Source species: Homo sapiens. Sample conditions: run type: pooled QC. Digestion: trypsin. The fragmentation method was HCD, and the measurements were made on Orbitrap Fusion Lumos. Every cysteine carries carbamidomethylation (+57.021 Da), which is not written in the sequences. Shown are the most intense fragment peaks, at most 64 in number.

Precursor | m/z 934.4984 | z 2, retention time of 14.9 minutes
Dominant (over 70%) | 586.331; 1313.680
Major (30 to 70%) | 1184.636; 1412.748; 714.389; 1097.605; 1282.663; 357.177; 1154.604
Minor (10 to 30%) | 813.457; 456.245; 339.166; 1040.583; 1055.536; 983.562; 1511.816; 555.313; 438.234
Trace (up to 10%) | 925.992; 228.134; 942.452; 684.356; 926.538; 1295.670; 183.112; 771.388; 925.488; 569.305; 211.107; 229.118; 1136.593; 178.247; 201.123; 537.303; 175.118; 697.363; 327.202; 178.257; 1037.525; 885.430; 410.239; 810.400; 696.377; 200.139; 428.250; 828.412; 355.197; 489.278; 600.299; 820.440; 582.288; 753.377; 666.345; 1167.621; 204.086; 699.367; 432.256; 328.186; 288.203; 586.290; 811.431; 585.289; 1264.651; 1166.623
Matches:
  GNGQP(ox)VQLQVVWQRSR [0.35]
Measured neutral mass: 1866.982 Da
Ions assigned: 175.118 is y1 | 586.331 is y9²⁺ | 1511.816 is y12 | 820.440 is y13²⁺ | 810.400 is b8 | 1037.525 is b10 | 1136.593 is b11 | 811.431 is y13-H2O²⁺ | 925.488 is precursor-H2O²⁺ | 925.992 is precursor-H2O²⁺ isotope